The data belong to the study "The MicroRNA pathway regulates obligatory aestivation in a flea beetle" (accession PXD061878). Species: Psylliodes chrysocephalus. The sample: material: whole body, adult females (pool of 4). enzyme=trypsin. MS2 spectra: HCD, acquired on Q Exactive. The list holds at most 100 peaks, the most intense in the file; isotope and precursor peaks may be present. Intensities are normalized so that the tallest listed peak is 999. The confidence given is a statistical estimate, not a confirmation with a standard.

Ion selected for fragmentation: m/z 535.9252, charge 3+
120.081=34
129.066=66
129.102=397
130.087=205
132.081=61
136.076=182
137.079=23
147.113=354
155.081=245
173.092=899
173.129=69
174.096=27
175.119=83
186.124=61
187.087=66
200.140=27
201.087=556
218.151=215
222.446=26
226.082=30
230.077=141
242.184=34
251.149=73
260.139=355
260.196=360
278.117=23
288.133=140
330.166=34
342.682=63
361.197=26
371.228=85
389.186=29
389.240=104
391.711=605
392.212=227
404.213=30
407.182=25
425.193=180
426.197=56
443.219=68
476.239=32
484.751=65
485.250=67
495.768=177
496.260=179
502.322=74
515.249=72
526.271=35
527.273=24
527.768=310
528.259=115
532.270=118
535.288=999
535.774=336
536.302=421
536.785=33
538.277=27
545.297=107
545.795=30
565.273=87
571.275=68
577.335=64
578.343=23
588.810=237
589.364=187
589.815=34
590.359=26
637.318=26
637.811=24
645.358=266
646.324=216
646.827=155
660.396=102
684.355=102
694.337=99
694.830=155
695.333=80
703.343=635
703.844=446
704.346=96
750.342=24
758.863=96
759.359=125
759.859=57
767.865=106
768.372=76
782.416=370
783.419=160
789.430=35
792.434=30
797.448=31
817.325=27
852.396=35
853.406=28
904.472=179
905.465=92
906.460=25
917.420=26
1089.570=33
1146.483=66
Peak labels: a(2) at 173.09; y(13)(2+) at 703.34; b(2) at 201.09; y(13)(2+) isotope at 703.84; y(1)-H2O at 129.10; y(2) at 260.20; y(1) at 147.11; y(11)(2+) at 588.81; y(12)(2+) at 646.32; y(1)-NH3 at 130.09; y(5) at 589.36; y(8) at 904.47; y(13)-NH3(2+) at 694.83; y(12)(2+) isotope at 646.83; int(ND) at 230.08; y(14)-NH3(2+) at 759.36; y(10)(2+) at 545.30; y(14)(2+) at 767.87; y(3) at 389.24; y(6) at 660.40; y(13)-H2O(2+) at 694.34; y(14)-H2O(2+) at 758.86; y(13)(2+) 2nd isotope at 704.35; y(3)-H2O at 371.23; y(13)-NH3(2+) isotope at 695.33; y(14)(2+) isotope at 768.37; y(4) at 502.32; int(GK) at 186.12; y(14)-NH3(2+) isotope at 759.86; y(7) at 789.43; int(SIE) at 330.17; y(2)-H2O at 242.18; y(10) at 1089.57; y(10)(2+) isotope at 545.80; b(8) at 817.33; a(2) isotope at 174.10; y(12)-H2O(2+) at 637.32; y(12)-NH3(2+) at 637.81
Suggested sequence: AENDSGKDEASIEIK (confidence 99%)
Mods: none
Molecular formula: C65H108N18O29
Precursor mass error: +0.5 ppm
Backbone bonds with an ion: 13 of 14
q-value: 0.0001
Protein match: non-specific serine/threonine protein kinase (PSYICH_LOCUS4557, A0A9P0CR31)
Residues: 4125-4139
Organism: Psylliodes chrysocephalus
Precursor neutral mass: 1604.754 Da
Order not shown by the fragments: G6-K7
Probably co-isolated: TWHLQGEAK (2+), giving y(2) at 218.15; b(2) at 288.13; y(4) at 404.21; b(3) at 425.19; y(5) at 532.27; b(4) at 538.28; y(6) at 645.36; y(7) at 782.42; b(7) at 852.40